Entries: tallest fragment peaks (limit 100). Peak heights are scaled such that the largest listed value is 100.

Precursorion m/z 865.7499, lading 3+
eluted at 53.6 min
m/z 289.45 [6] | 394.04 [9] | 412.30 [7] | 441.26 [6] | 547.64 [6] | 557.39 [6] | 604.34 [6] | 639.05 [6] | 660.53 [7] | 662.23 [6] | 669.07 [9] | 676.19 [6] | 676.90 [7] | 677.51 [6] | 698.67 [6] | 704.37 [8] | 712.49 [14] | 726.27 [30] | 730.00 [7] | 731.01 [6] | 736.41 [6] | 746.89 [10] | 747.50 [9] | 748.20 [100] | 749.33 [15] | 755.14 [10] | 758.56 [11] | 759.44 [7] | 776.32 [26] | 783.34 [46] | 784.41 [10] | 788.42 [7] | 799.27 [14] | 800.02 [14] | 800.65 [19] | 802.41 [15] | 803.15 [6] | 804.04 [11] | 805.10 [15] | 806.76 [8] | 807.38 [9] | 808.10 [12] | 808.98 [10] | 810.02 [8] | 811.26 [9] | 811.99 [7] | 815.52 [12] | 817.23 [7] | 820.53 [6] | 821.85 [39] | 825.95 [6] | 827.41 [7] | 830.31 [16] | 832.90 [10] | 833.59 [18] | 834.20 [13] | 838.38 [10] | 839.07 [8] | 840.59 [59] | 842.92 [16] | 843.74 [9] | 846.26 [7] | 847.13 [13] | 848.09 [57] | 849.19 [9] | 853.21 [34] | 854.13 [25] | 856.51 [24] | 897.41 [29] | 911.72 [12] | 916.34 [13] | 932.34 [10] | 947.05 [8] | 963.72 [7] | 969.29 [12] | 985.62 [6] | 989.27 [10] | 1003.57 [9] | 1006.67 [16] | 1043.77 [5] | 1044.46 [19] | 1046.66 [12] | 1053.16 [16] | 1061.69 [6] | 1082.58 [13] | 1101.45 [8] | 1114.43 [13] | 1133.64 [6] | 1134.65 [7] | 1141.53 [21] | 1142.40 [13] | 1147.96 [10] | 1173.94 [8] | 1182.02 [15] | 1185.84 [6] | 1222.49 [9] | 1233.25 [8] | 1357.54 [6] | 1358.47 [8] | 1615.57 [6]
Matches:
1. LYQSAGGAPPGAAPGGAAGGAGGPTIEEVD | 90%
PTMs: none; Monoisotopic mass: 2594.2249 Da; Precursor mass error: +1.2 ppm; Explained intensity: 29%; Cleavages seen: 12 of 29; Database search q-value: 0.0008; Protein match: Heat shock protein hsp-1 (hsp-1, P09446); Position in protein: 611-640; Species: Caenorhabditis elegans; Measured neutral mass: 2594.228 Da; Residues the ladder does not order: L1-A13, P24-T25, V29-D30
Labelled peaks:
mz,ion
604.34,y5+
802.41,y7+
916.34,y9+
1044.46,y11+
1101.45,y12+
1357.54,y16+
1141.53,b13+
676.90,b16++
712.49,b17++
776.32,b19++
805.10,b20++
840.59,b21++
897.41,b23++
1053.16,b26++
1182.02,b28++
827.41,b9-H2O+
748.20,b8+ or b18++
1142.40,b13+ isotope

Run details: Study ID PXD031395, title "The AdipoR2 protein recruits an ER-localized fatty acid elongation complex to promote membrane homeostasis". Organisms in this study: Caenorhabditis elegans and Homo sapiens. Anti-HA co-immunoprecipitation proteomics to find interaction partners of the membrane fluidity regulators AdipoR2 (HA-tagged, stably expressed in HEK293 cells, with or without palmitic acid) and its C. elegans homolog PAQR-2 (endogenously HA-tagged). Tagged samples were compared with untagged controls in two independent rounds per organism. Sample details: material: whole worms; genotype: HA::PAQR-2 (endogenous tag); extract: anti-HA immunoprecipitate; method: Orbitrap Fusion, CID ion trap. Protein digestion was performed with trypsin. How were the ions fragmented? By CID. Fragment tolerance: 0.5 m/z.